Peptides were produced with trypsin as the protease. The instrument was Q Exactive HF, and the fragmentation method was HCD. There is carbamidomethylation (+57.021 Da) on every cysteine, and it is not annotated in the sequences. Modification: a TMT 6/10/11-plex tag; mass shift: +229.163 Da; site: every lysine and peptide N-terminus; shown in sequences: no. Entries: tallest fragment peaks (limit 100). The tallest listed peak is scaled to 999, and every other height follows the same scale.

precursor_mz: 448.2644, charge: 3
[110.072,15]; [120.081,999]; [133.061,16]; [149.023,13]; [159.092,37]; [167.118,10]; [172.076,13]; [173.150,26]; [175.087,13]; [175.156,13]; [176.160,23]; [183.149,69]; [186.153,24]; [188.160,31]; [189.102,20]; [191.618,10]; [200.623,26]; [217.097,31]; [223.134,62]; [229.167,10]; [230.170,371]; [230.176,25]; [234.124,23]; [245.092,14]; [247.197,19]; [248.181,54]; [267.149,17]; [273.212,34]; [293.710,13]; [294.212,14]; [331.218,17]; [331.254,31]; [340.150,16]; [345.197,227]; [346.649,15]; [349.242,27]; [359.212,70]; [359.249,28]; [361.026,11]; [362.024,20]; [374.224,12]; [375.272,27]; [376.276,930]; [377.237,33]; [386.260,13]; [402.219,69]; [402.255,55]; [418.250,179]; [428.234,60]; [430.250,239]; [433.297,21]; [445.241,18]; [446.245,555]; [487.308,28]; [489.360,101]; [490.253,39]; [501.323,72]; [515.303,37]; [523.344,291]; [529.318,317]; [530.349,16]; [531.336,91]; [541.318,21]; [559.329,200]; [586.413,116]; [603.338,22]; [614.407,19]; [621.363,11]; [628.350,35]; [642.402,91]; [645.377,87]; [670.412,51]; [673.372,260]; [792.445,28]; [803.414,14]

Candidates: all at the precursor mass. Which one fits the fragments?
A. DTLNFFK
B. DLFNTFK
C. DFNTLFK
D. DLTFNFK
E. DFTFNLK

DTLNFFK, candidate A. The counts of b and y ions that match are 7 for A, 3 for B, 3 for C, 4 for D and 3 for E.

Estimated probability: 0.99
Peaks accounted for: 120.081 immonium F, 376.276 y1, 446.245 b2, 230.170 tag ion, 523.344 y2, 673.372 b4, 345.197 b1, 559.329 b3, 418.250 a2, 531.336 a3, 645.377 a4, 428.234 b2-H2O, 670.412 y3, 359.249 y1-NH3, 541.318 b3-H2O, 803.414 b5-NH3